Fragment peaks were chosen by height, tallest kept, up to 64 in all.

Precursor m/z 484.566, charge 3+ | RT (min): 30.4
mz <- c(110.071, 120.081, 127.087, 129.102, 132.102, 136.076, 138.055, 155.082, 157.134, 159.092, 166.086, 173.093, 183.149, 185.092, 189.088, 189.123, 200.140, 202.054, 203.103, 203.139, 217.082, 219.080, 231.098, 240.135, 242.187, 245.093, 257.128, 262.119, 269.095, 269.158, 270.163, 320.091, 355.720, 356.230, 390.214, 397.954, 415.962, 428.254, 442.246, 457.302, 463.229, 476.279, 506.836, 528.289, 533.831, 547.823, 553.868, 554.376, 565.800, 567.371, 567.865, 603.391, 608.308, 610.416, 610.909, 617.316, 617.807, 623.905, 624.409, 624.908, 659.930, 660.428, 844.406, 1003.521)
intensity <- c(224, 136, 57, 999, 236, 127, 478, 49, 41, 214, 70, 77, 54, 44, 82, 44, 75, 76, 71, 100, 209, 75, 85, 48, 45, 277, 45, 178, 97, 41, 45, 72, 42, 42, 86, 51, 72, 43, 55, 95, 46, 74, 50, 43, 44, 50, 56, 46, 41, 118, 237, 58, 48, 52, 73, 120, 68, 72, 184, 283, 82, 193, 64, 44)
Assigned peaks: {"262.12": "y(2) +WG", "390.21": "y(3) +K", "1003.52": "y(8)", "617.32": "y(10)++ +TE", "219.08": "b(2) +AM[+15.9949]", "608.31": "y(10)-H2O++", "155.08": "b(2)-CH4SO", "159.09": "imm W"}
Proposed peptide: AM[+15.9949]TEEEKNIKWG
Confidence: 90%
Mods: oxidation on M2 | Matched intensity: 11% | Protein's organism: Homo sapiens | Observed mass: 1450.676 Da | Order not fixed by the main ion series: A1-M2, T3-E4, E5-I9, W11-G12

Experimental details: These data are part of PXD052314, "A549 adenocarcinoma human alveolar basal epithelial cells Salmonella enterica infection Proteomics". Organisms in this study: Escherichia coli and Homo sapiens. There was no protease digestion in this experiment. The instrument was Orbitrap Exploris 480, and the fragmentation method was HCD.